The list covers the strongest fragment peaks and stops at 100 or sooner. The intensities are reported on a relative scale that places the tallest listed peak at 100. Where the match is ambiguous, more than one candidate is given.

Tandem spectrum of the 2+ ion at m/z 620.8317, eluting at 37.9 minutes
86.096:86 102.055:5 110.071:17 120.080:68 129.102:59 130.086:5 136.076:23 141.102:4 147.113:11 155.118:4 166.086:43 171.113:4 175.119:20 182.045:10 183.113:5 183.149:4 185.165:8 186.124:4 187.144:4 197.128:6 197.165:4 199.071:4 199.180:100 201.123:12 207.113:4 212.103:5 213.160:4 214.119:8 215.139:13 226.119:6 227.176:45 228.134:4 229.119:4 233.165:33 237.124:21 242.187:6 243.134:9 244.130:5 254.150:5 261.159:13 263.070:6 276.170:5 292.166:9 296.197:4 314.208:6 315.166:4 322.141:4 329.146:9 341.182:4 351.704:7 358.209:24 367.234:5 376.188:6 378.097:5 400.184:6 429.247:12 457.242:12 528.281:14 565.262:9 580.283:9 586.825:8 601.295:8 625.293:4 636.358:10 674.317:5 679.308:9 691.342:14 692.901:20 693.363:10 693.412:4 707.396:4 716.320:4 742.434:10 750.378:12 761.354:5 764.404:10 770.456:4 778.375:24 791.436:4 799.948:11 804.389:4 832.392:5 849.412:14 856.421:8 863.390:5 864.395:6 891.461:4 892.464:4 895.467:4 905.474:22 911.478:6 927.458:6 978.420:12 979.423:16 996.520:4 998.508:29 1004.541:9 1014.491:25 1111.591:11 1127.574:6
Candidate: ILSAYKDNVAF
Reliability: 99%
Molecular formula: C58H89N13O17
Theoretical neutral mass: 1239.6499 Da
Explained intensity: 47%
Cleavages seen: 10 of 10
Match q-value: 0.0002
Protein match: Phosphoribosylformylglycinamidine synthase (purL, A0A2G8IAN7)
Precursor neutral mass: 1239.649 Da
Peptide ends: one end was not made by the enzyme
Residues whose order the peaks leave open: none
Fragment matches:
immonium L/I	86.096
immonium F	120.080
immonium Y	136.076
y1	166.086
VA internal	171.113
LS-H2O internal	183.113
NV-CO internal	186.124
a2	199.180
LS internal	201.123
NV internal	214.119
b2	227.176
y2	237.124
KD internal	244.130
YK internal	292.166
b3-H2O	296.197
b3	314.208
SAY internal	322.141
DNV internal	329.146
b4-H2O	367.234
DNVA internal	400.184
KDNV internal	457.242
y5	565.262
y6	693.363
b7	791.436
y7	856.421
b8	905.474
y8	927.458
b9	1004.541
y9	1014.491
y10	1127.574

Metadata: The sample was sourced from Prevotella intermedia ATCC 25611 = DSM 20706. Conditions of this sample: strain: ATCC 25611; medium: brain-heart infusion and tryptic soy broth with hemin, vitamin K and cysteine; time: 24 h growth. Proteins were digested with trypsin. Instrument used: Orbitrap Fusion Lumos.